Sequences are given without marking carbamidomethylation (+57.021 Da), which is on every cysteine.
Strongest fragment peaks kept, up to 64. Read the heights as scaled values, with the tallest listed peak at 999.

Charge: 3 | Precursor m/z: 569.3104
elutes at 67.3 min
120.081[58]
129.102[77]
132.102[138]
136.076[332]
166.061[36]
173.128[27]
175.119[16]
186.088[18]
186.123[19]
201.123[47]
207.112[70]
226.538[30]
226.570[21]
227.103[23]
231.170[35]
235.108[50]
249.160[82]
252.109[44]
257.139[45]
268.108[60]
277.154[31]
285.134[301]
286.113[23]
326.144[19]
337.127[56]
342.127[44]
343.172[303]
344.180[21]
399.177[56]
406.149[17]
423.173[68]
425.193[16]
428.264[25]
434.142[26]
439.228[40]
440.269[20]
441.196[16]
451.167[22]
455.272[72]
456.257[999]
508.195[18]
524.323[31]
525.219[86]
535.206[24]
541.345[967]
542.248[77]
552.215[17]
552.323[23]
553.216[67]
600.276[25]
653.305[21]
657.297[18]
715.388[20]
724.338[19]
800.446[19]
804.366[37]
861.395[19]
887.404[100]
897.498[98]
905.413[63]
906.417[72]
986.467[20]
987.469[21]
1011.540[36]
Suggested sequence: YLAPLHNPPNIMGIR
Reliability: uncertain
Observed mass: 1704.909 Da
Matched peaks: 175.119 = y1+; 800.446 = y7+; 897.498 = y8+; 1011.540 = y9+; 715.388 = y13++; 277.154 = b2+; 249.160 = a2+; 136.076 = imm Y

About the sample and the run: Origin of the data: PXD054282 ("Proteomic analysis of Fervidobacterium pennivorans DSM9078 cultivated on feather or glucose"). Derived from Fervidobacterium pennivorans DSM 9078. The peptides result from digestion with trypsin. The experiment used Orbitrap Exploris 480 as its mass spectrometer.